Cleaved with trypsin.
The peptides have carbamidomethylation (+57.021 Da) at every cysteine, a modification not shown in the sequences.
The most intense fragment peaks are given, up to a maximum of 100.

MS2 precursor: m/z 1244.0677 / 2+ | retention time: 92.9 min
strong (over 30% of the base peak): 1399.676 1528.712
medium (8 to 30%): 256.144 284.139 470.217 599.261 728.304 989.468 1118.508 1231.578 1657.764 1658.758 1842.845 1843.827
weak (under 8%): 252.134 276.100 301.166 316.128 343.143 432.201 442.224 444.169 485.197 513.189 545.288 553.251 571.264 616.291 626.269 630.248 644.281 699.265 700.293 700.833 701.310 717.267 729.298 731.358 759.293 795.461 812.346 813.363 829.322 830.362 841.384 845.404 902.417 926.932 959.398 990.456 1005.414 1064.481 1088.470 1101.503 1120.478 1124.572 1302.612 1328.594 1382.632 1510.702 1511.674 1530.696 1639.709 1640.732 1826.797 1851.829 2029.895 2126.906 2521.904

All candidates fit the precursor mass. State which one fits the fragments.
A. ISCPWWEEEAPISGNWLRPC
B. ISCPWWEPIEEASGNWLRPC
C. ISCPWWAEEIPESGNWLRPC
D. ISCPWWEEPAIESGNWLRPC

D. Totals of matched b and y ions: 16 for A, 14 for B, 13 for C and 20 for D.

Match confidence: very high, 99%
Peak labels:
ion	m/z
y12	1399.676
y13	1528.712
y14 13C	1658.758
y9	1118.508
y15	1843.827
y14	1657.764
int PW	284.139
y8	989.468
int PWWE	599.261
int PWWEE	728.304
y10	1231.578
int PWW	470.217
int PW-CO	256.144
int CPW	444.169
y2	276.100
y3	432.201
b3-H2O	343.143
y7	902.417
y15-NH3	1826.797
y5	731.358
y10++	616.291
y4	545.288
y14-NH3	1640.732
y12-NH3	1382.632
y13-NH3	1511.674
y13-H2O	1510.702
y16	2029.895
int WE	316.128
b7	959.398
b6-H2O	812.346
y11	1302.612
y6	845.404
b5-H2O	626.269
b6	830.362
b8	1088.470
int CPWW	630.248
b5	644.281